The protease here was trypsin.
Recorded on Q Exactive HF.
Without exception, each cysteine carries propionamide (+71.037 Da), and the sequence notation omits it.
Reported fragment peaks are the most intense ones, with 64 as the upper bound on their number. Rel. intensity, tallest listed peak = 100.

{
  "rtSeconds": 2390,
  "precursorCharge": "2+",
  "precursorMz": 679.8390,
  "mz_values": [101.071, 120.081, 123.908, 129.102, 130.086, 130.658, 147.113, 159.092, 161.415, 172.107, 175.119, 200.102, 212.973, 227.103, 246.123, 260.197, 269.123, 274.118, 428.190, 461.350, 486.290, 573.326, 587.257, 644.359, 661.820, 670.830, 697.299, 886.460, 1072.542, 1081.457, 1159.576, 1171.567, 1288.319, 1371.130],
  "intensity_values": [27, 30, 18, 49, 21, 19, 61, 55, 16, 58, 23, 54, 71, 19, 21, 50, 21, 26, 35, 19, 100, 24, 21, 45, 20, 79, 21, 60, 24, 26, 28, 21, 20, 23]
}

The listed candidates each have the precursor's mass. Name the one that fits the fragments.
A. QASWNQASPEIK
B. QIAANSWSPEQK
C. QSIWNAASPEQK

Option A. For the b and y ions, the match counts are 10 for A, 1 for B and 1 for C.

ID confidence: almost certain, 99%
Assigned peaks:
- y(1)+, 147.113
- y(2)+, 260.197
- y(4)+, 486.290
- y(5)+, 573.326
- y(6)+, 644.359
- y(8)+, 886.460
- y(9)+, 1072.542
- y(10)+, 1159.576
- b(2)+, 200.102
- b(5)+, 587.257
- y(1)-H2O+, 129.102
- y(1)-NH3+, 130.086
- b(3)-H2O+, 269.123
- b(6)-H2O+, 697.299
- b(10)-H2O+, 1081.457
- a(1)+, 101.071
- a(2)+, 172.107
- precursor-H2O++, 670.830
- int(PE), 227.103
- int(SW-CO), 246.123
- int(SW), 274.118
- immonium W, 159.092